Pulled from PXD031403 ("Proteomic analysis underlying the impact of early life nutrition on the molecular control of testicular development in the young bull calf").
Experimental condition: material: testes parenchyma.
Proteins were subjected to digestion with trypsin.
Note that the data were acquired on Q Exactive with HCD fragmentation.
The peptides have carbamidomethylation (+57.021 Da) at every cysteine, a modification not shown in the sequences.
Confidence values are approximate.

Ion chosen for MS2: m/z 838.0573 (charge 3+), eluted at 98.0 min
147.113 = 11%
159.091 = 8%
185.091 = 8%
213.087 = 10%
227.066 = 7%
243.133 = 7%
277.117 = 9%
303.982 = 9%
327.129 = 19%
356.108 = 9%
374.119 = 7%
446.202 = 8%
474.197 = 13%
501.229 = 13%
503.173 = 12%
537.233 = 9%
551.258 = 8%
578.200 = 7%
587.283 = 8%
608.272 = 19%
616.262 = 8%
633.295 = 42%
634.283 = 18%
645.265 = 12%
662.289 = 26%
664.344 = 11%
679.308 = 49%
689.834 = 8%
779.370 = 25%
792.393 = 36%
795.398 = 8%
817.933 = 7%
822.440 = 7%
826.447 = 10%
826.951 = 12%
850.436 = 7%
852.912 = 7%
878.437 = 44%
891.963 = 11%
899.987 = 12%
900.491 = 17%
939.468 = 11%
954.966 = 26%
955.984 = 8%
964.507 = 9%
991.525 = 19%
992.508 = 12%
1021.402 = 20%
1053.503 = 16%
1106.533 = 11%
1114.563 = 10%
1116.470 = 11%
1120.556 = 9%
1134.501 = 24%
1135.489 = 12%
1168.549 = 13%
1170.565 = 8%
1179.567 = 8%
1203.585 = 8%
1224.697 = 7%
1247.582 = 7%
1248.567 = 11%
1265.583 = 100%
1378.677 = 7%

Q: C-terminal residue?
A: That is lysine (K).

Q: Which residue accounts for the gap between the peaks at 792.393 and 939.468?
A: The gap is 147.075, which matches phenylalanine (F), residue mass 147.068.

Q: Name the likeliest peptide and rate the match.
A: EDEFLSDGQLLPDNFIAACTEK
Match probability: 99%

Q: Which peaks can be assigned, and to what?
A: [(147.113, "y(1)+"), (185.091, "PD-CO internal"), (213.087, "PD internal"), (227.066, "b(2)-H2O+"), (277.117, "EF internal"), (327.129, "PDN internal"), (356.108, "b(3)-H2O+"), (374.119, "b(3)+"), (474.197, "PDNF internal"), (503.173, "b(4)-H2O+"), (537.233, "y(4)+"), (587.283, "PDNFI internal"), (608.272, "y(5)+"), (616.262, "b(5)-H2O+"), (633.295, "y(11)++"), (662.289, "y(6)-NH3+"), (679.308, "y(6)+"), (689.834, "y(12)++"), (792.393, "y(7)+"), (939.468, "y(8)+"), (1021.402, "b(9)+"), (1053.503, "y(9)+"), (1116.470, "b(10)-H2O+"), (1134.501, "b(10)+"), (1247.582, "b(11)+"), (1248.567, "y(11)-NH3+"), (1265.583, "y(11)+"), (1378.677, "y(12)+")]

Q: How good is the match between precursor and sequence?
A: The computed m/z is 838.0565; the error is therefore +1.0 ppm.

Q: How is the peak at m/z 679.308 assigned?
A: It is y(6)+ at m/z 679.308: the last 6 residues (AACTEK), charge 1+.

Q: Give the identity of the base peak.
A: The peak at m/z 1265.583 is the ion y(11)+, which here means the last 11 residues (PDNFIAACTEK), charge 1+.

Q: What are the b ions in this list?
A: b3, b9, b10 and b11.